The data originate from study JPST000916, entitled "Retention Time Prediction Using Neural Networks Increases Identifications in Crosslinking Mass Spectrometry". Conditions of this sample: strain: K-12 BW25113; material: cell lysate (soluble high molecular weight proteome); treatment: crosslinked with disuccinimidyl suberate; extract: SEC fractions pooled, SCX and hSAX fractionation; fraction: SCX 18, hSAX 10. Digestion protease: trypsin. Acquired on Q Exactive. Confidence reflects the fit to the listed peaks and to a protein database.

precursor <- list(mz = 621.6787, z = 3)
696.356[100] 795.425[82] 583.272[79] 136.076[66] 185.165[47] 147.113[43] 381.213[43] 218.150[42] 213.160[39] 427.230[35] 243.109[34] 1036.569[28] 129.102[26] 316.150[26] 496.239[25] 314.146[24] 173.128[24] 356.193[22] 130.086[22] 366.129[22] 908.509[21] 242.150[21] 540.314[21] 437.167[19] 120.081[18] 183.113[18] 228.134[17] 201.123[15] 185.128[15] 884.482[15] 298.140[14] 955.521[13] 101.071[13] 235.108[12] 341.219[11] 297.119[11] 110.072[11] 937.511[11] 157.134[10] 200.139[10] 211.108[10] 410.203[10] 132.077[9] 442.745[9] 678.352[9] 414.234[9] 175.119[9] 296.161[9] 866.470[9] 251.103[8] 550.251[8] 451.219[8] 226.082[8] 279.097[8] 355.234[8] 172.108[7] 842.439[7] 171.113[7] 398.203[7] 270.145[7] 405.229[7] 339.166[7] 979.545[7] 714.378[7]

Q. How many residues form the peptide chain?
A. Number of residues: 18.

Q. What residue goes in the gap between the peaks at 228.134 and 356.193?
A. Here the gap is 128.059, a match for glutamine (Q) with its residue mass of 128.059.

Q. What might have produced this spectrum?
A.
1. INQALSSIGALVLSDYAK	near certain, 99%

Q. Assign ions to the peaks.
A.
mz,ion
101.071,immonium Q
129.102,y_1-18
130.086,y_1-17
136.076,immonium Y
147.113,y_1
157.134,internal-AL-28
171.113,internal-IG
185.128,internal-AL
185.165,internal-LV-28
200.139,a_2
201.123,y_2-17
211.108,b_2-17
213.160,internal-LV
218.150,y_2
228.134,b_2
235.108,internal-YA
242.150,internal-IGA
243.109,internal-NQ
251.103,internal-DY-28
279.097,internal-DY
298.140,internal-LSD-18
314.146,internal-NQA
316.150,internal-LSD
339.166,b_3-17
341.219,internal-GALV
355.234,internal-IGAL
356.193,b_3
366.129,internal-SDY
381.213,y_3
410.203,b_4-17
427.230,b_4
437.167,internal-SDYA
496.239,y_4
540.314,b_5
583.272,y_5
678.352,y_6-18
696.356,y_6
714.378,b_7
795.425,y_7
866.470,b_9-18
884.482,b_9
908.509,y_8
937.511,b_10-18
955.521,b_10
979.545,y_9
1036.569,y_10

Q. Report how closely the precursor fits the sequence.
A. m/z calculated: 621.6789. Resulting error: -0.4 ppm.